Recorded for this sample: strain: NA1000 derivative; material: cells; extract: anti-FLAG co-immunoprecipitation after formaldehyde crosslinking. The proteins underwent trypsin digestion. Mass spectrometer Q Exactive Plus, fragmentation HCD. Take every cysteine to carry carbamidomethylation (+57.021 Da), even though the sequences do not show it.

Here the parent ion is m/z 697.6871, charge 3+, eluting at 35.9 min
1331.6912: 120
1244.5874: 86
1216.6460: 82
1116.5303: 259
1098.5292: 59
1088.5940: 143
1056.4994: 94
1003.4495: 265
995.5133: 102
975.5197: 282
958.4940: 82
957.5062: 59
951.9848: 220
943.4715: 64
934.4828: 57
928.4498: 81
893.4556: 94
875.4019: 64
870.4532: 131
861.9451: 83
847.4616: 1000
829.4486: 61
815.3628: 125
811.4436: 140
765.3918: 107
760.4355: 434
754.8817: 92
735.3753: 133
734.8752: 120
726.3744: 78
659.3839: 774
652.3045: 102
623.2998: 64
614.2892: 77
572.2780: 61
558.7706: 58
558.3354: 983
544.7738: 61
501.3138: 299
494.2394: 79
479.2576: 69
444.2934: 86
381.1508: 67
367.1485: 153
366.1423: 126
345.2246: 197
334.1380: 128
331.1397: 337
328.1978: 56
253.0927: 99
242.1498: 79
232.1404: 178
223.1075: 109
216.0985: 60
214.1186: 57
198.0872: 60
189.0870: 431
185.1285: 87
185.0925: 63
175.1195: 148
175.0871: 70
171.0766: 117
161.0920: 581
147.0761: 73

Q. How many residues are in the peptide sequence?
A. Peptide length = 20 residues.

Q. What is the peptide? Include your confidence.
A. {"TSYGTLHDQLQSTTGGVLGR": 0.99}

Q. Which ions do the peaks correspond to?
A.
ion	m/z
y9	847.4616
y6	558.3354
y7	659.3839
a2	161.0920
y8	760.4355
b2	189.0870
y5	501.3138
y10	975.5197
b9	1003.4495
b10	1116.5303
y18^2	951.9848
y3	345.2246
y2	232.1404
y1	175.1195
y11	1088.5940
y14^2 13C	735.3753
y17^2	870.4532
b3-H2O	334.1380
y13	1331.6912
y14^2	734.8752
b2-H2O	171.0766
y19^2	995.5133
internal-HD	253.0927
b11	1244.5874
y4	444.2934
y17-NH3^2	861.9451
y10-NH3	958.4940
internal-QL	242.1498
internal-LHDQ	494.2394
y14-NH3^2	726.3744
b11-NH3^2	614.2892
y10-H2O^2	479.2576
internal-HDQ	381.1508
b6	623.2998
y18-NH3^2	943.4715
y9-H2O	829.4486
internal-QS	216.0985
internal-QS-H2O	198.0872
b10-H2O	1098.5292
y10-H2O	957.5062
b10^2	558.7706
internal-GGV	214.1186
y3-NH3	328.1978

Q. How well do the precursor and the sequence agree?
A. That is an error of +0.1 ppm, since the calculated m/z is 697.6870.

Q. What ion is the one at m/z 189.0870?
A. m/z 189.0870 corresponds to b2, i.e. the first 2 residues (TS), charge 1+.

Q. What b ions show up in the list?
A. b2, b6, b9, b10 and b11.

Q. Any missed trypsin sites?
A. No, none.